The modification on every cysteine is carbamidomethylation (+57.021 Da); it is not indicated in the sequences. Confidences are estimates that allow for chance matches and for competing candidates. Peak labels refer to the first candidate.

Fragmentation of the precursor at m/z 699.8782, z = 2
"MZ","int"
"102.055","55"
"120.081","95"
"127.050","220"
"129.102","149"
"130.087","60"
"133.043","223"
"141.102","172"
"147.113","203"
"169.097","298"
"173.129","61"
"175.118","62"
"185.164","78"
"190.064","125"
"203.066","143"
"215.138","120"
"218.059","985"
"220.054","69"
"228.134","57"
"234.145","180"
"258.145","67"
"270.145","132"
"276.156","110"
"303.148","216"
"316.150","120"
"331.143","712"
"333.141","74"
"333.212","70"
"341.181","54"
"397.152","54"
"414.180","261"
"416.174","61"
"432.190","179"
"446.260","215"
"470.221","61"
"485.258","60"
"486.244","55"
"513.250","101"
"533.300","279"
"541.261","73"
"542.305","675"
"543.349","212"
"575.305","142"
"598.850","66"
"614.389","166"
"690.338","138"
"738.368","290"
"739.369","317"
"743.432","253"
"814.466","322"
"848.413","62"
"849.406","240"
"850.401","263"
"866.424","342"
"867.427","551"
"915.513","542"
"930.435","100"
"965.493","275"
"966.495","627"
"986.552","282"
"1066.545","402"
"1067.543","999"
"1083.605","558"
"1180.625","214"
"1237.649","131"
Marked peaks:
ion	m/z
y1 +K	147.113
y2 +S	234.145
y3 +V	333.212
y5 +PI	543.349
y6 +A	614.389
y7 +E	743.432
y8 +A	814.466
y9 +T	915.513
y10 +A	986.552
y11 +P	1083.605
y11^2	542.305
y12^2 +L	598.850
b2 +SD	203.066
b3 +L	316.150
b11	1066.545
y1-H2O	129.102
y1-NH3	130.087
y11-H2O^2	533.300
int(PAT)	270.145
int(PATA)	341.181
int(PATAE)	470.221
int(PATAEA)	541.261
immonium E	102.055
Best candidate: SDLPATAEAPIVSK
Estimated probability: 0.99
Also possible: nothing close
PTMs: none | Molecular formula: C61H103N15O22 | Precursor error: +1.2 ppm | Explained intensity: 35% | Measured neutral mass: 1397.742 Da
Likely co-fragmented peptide: CGLTVQYEGLEK, charge 2, m/z 698.84; its peaks: b2 218.059, y2 276.156, b3 331.143, b4 432.190, y4 446.260, y5 575.305, y6 738.368, y7 866.424, y8 965.493

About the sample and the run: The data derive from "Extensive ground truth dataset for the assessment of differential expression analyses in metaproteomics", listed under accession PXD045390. The protease used was trypsin. Instrument and fragmentation method: Orbitrap Exploris 480, HCD.